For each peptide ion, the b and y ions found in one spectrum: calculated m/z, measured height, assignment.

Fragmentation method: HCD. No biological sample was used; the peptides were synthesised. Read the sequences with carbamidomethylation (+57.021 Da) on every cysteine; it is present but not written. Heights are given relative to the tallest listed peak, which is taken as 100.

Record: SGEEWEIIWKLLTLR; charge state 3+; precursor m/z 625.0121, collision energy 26
145.0608: 23 b2; 175.1190: 18 y1; 251.6710: 3 y4^2; 274.1034: 29 b3
288.2030: 12 y2; 389.2507: 7 y3; 403.1460: 7 b4; 465.3002: 6 y7^2
502.3347: 5 y4; 521.8422: 15 y8^2; 578.3843: 23 y9^2; 615.4188: 13 y5
642.9055: 45 y10^2; 735.9452: 100 y11^2; 800.4665: 88 y12^2; 864.9878: 30 y13^2
893.4985: 24 y14^2; 929.5931: 5 y7; 1042.6771: 5 y8

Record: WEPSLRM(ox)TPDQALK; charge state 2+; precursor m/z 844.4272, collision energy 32
147.1128: 28 y1; 260.1969: 27 y2; 316.1292: 36 b2; 331.2340: 8 y3
459.2926: 30 y4; 671.3723: 18 y6; 686.8663: 100 y12^2; 751.3876: 6 y13^2
1229.5619: 17 b10; 1372.7253: 17 y12

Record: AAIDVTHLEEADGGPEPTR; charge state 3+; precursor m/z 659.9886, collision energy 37
143.0815: 30 b2; 175.1190: 31 y1; 256.1656: 8 b3; 300.1610: 54 y5^2
328.6718: 4 y6^2; 371.1925: 13 b4; 373.2194: 96 y3; 502.2620: 13 y4
599.3148: 56 y5; 656.3362: 25 y6; 704.3286: 21 y13^2; 713.3577: 100 y7
754.8524: 7 y14^2; 804.3867: 5 y15^2; 821.4516: 7 b8; 828.3846: 35 y8
861.9001: 6 y16^2; 899.4218: 25 y9; 918.4421: 10 y17^2; 950.4942: 8 b9
1028.4644: 20 y10; 1079.5367: 9 b10; 1157.5070: 36 y11; 1270.5909: 41 y12
1407.6499: 10 y13

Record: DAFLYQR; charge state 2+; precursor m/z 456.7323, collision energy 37
175.1190: 42 y1; 187.0713: 24 b2; 303.1775: 15 y2; 334.1397: 8 b3
466.2408: 100 y3; 579.3250: 86 y4; 726.3933: 42 y5; 797.4304: 1 y6

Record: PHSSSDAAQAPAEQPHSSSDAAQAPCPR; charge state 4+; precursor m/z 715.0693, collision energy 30
175.1190: 2 y1; 235.1190: 8 b2; 265.1312: 15 y4^2; 272.1717: 5 y2
300.6497: 3 y5^2; 341.6432: 11 b7^2; 377.1617: 25 b8^2; 432.2024: 3 y3
441.1910: 36 b9^2; 476.7096: 16 b10^2; 496.2150: 2 b5; 529.2551: 61 y4
600.2922: 26 y5; 611.2420: 10 b6; 635.9551: 7 y18^3; 682.2791: 32 b7
692.3071: 5 y13^2; 728.3508: 15 y6; 740.8335: 17 y14^2; 753.3162: 34 b8
753.3283: 34 b23^3; 799.3879: 11 y7; 869.3841: 5 y16^2; 870.4250: 6 y8
881.3748: 24 b9; 904.9026: 9 y17^2; 952.4119: 23 b10; 953.4290: 100 y18^2
988.9476: 19 y19^2; 994.4225: 4 b20^2; 1029.9410: 6 b21^2; 1065.4596: 10 b22^2
1072.4840: 4 y10; 1246.5481: 3 y12; 1377.6029: 5 b14; 1480.6598: 10 y14

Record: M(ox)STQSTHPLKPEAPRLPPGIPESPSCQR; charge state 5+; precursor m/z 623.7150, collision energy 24
175.1190: 1 y1; 235.0747: 4 b2; 303.1775: 1 y2; 324.1501: 22 y5^2
336.1224: 1 b3; 367.6661: 10 y6^2; 395.1634: 1 b7^2; 463.2082: 2 y3
480.7138: 100 y8^2; 537.2559: 1 y9^2; 550.2402: 4 y4; 564.2793: 2 b10^2
597.6454: 1 b16^3; 612.8057: 1 b11^2; 647.2930: 24 y5; 681.3544: 23 b19^3
712.8456: 1 b13^2; 719.0491: 49 b20^3; 734.3250: 15 y6; 761.3719: 1 b14^2
776.0827: 1 y21^3; 794.4142: 4 b22^3; 863.3676: 5 y7; 960.4203: 8 y8
1021.5280: 11 b19^2; 1078.0701: 3 b20^2; 1127.5514: 1 b10

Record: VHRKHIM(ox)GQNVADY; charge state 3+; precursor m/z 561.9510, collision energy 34
182.0812: 72 y1; 237.1346: 10 b2; 297.1081: 59 y2; 329.6984: 1 b5^2
368.1452: 3 y3; 386.2405: 1 b6^2; 393.2357: 5 b3; 459.7582: 3 b7^2
467.2137: 1 y4; 488.2689: 1 b8^2; 521.3307: 6 b4; 552.2982: 16 b9^2
609.3196: 100 b10^2; 658.3896: 4 b5; 658.8539: 37 b11^2; 694.3724: 28 b12^2
751.8859: 23 b13^2; 771.4736: 4 b6; 918.5090: 1 b7; 975.5305: 1 b8
1103.5891: 1 b9

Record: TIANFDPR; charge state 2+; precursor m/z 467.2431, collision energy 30
175.1190: 4 y1; 215.1390: 18 b2; 272.1717: 100 y2; 286.1761: 3 b3
387.1987: 1 y3; 400.2191: 1 b4; 416.7192: 1 y7^2; 534.2671: 2 y4
547.2875: 1 b5; 648.3100: 6 y5; 719.3471: 44 y6; 832.4312: 1 y7

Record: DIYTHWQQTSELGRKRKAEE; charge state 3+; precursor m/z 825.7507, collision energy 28
148.0604: 5 y1; 229.1183: 15 b2; 392.1816: 16 b3; 493.2293: 5 b4
543.8226: 11 y9^2; 630.2882: 10 b5; 766.4130: 11 y13^2; 830.4423: 43 y14^2
923.4819: 100 y15^2; 992.0114: 68 y16^2; 1042.5353: 47 y17^2; 1124.0669: 30 y18^2

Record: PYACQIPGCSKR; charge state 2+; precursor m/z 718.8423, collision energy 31
175.1190: 7 y1; 261.1234: 19 b2; 303.2139: 1 y2; 332.1605: 15 b3
352.6790: 1 y6^2; 390.2459: 4 y3; 492.1911: 7 b4; 550.2766: 1 y4
553.2657: 4 y9^2; 588.7842: 9 y10^2; 607.2980: 4 y5; 620.2497: 16 b5
670.3159: 6 y11^2; 704.3508: 100 y6; 733.3338: 14 b6; 817.4349: 15 y7
830.3865: 1 b7; 887.4080: 1 b8; 945.4935: 12 y8; 1047.4386: 1 b9
1105.5242: 15 y9; 1176.5613: 23 y10; 1262.5657: 1 b11; 1339.6245: 4 y11

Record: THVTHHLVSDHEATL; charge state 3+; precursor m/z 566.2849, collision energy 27
132.1019: 19 y1; 233.1496: 62 y2; 239.1139: 100 b2; 288.6481: 2 b5^2
304.1867: 7 y3; 338.1823: 29 b3; 357.1775: 83 b6^2; 413.7196: 68 b7^2
433.2293: 5 y4; 439.2299: 5 b4; 463.2538: 25 b8^2; 492.7535: 2 y9^2
561.2829: 29 y10^2; 564.2833: 24 b10^2; 570.2882: 4 y5; 576.2889: 31 b5
629.8124: 9 y11^2; 632.8127: 30 b11^2; 680.3362: 23 y12^2; 697.3340: 49 b12^2
713.3478: 17 b6; 729.8704: 84 y13^2; 732.8525: 69 b13^2; 772.3472: 21 y7
783.3764: 11 b14^2; 826.4318: 3 b7; 871.4156: 46 y8; 925.5002: 2 b8
984.4996: 23 y9; 1121.5586: 4 y10; 1127.5592: 9 b10

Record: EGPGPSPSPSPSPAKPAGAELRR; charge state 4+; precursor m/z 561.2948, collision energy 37
175.1190: 21 y1; 187.0713: 2 b2; 222.6557: 10 y3^2; 284.1241: 2 b3
290.5032: 2 y8^3; 333.2016: 1 y9^3; 341.1456: 2 b4; 351.2063: 1 y6^2
386.7249: 1 y7^2; 389.2315: 35 y11^3; 418.2422: 6 y12^3; 435.2512: 42 y8^2
438.1983: 2 b5; 444.3041: 5 y3; 450.5931: 29 y13^3; 479.6038: 8 y14^3
499.2987: 13 y9^2; 511.9547: 24 y15^3; 525.2303: 3 b6; 534.8173: 12 y10^2
540.9654: 9 y16^3; 573.3163: 8 y17^3; 583.3436: 89 y11^2; 602.3270: 4 y18^3
626.8597: 28 y12^2; 653.6851: 2 y20^3; 675.3860: 100 y13^2; 701.4053: 3 y6
709.3151: 4 b8; 718.9020: 27 y14^2; 767.4285: 62 y15^2; 772.4424: 2 y7
810.9445: 20 y16^2; 859.4708: 14 y17^2; 869.4952: 17 y8; 893.4000: 2 b10
902.9869: 6 y18^2; 997.5901: 1 y9; 1165.6801: 2 y11

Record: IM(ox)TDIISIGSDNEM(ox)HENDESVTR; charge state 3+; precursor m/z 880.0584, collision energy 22
175.1190: 5 y1; 261.1267: 46 b2; 362.1744: 14 b3; 462.2671: 3 y4
477.2014: 27 b4; 543.7441: 3 y9^2; 590.2854: 37 b5; 617.2618: 2 y10^2
703.3695: 17 b6; 738.8046: 5 y12^2; 790.4015: 7 b7; 796.3181: 5 y13^2
820.3795: 3 y7; 839.8341: 12 y14^2; 868.3448: 83 y15^2; 903.4856: 5 b8
924.8868: 24 y16^2; 968.4029: 100 y17^2; 1024.9449: 76 y18^2; 1081.4869: 17 y19^2
1139.0004: 16 y20^2; 1189.5243: 90 y21^2; 1263.0420: 3 y22^2